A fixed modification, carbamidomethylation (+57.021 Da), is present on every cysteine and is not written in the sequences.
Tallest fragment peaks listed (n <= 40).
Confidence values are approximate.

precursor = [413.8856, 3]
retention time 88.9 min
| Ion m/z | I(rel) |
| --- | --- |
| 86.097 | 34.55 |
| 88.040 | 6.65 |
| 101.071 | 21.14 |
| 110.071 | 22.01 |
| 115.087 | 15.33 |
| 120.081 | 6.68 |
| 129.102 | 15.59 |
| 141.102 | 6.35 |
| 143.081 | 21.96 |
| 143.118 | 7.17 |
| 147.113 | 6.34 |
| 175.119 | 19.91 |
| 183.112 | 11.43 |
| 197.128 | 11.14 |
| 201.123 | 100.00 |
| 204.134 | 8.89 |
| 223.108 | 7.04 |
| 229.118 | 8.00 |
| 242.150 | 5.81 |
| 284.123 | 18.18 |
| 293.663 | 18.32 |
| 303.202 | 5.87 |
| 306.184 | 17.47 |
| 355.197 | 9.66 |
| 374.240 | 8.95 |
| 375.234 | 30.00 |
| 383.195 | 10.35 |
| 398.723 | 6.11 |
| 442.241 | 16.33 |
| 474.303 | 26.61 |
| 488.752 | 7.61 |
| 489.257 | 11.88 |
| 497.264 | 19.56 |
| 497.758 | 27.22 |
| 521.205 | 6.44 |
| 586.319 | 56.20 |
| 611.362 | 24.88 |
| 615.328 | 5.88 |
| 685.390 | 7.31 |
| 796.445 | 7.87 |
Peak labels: 175.119 -> y1 +R | 375.234 -> y3 +TV | 474.303 -> y4 +V | 611.362 -> y5 +H | 306.184 -> y5^2 | 796.445 -> y7 +GQ | 398.723 -> y7^2 | 442.241 -> y8^2 +S | 229.118 -> b2 +DL | 497.264 -> y9-H2O^2 | 497.758 -> y9-NH3^2 | 88.040 -> a1 | 201.123 -> a2 | 86.097 -> immonium L/I | 101.071 -> immonium Q | 110.071 -> immonium H
Match: DLQSGQHVTVR [99%]
PTMs: none
Elemental formula: C51H86N18O18
Monoisotopic mass: 1238.6367 Da
Share of listed intensity explained: 57%
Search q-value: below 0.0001
Source protein: Vesicle-fusing ATPase (nsfa, A0A8M9PEX3)
Position in protein: 28-38
Protein's organism: Danio rerio
Observed mass: 1238.635 Da
Residues whose order the peaks leave open: D1-L2, G5-Q6, T9-V10
Probable co-eluting peptide: AAVPDAVGK, 2+, precursor 414.23. Ions: 143.081 -> b2 | 147.113 -> y1 | 204.134 -> y2 | 242.150 -> b3 | 303.202 -> y3 | 374.240 -> y4 | 586.319 -> y6 | 685.390 -> y7

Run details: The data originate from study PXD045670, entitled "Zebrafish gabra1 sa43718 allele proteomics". The biological source of the sample is Danio rerio. Sample conditions: material: whole brain homogenate. Enzyme used for proteolysis: trypsin. Spectra from Q Exactive.